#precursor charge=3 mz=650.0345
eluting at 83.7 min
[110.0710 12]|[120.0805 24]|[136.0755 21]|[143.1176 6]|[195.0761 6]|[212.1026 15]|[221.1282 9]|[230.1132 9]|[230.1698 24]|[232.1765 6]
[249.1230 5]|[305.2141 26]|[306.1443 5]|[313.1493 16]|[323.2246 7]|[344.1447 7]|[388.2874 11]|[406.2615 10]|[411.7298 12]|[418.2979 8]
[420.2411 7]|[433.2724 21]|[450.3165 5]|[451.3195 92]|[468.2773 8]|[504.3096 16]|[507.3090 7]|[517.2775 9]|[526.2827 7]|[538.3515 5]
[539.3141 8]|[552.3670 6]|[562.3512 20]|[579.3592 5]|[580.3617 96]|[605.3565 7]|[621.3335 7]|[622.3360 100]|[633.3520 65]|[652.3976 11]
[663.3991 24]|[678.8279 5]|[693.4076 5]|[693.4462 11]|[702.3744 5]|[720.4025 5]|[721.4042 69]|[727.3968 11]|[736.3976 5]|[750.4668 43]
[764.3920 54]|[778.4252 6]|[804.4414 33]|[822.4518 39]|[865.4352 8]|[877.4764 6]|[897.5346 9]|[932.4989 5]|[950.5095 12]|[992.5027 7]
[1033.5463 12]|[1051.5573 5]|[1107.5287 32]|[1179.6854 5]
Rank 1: [TMTpro]-TTDVTQTFGIEK[TMTpro] 99%
Mods: a TMTpro tag on the N-terminus and a TMTpro tag on K12
Elemental formula: C74[13C]14H144N16[15N]4O28
Matched intensity: 57%
Species: Mus musculus
Peak annotations: 120.08 is imm. F, 212.10 is TQ-H2O internal, 221.13 is TF-CO internal, 230.11 is TQ internal, 249.12 is TF internal, 305.21 is tag ion, 306.14 is TFG internal, 406.26 is b1+, 451.32 is y1+, 507.31 is b2+, 562.35 is y2-H2O+, 580.36 is y2+, 622.34 is b3+, 693.41 is a4+, 693.45 is y3+, 721.40 is b4+, 750.47 is y4+, 804.44 is b5-H2O+, 822.45 is b5+, 897.53 is y5+, 932.50 is b6-H2O+, 950.51 is b6+, 1033.55 is b7-H2O+, 1051.56 is b7+
Probably co-isolated: [TMTpro]-QAEMLDDLM[Oxidation]EK[TMTpro]/3 at m/z 649.67, with 504.31 is b2+, 633.35 is b3+, 727.40 is y3+, 764.39 is b4+, 877.48 is b5+, 992.50 is b6+, 1107.53 is b7+

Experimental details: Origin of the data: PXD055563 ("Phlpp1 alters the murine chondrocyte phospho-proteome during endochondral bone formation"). This sample is of Mus musculus origin. Sample conditions: material: chondrocytes; extract: total protein (unenriched); fraction: 05. Proteolysis: trypsin. Data were collected on Orbitrap Fusion Lumos.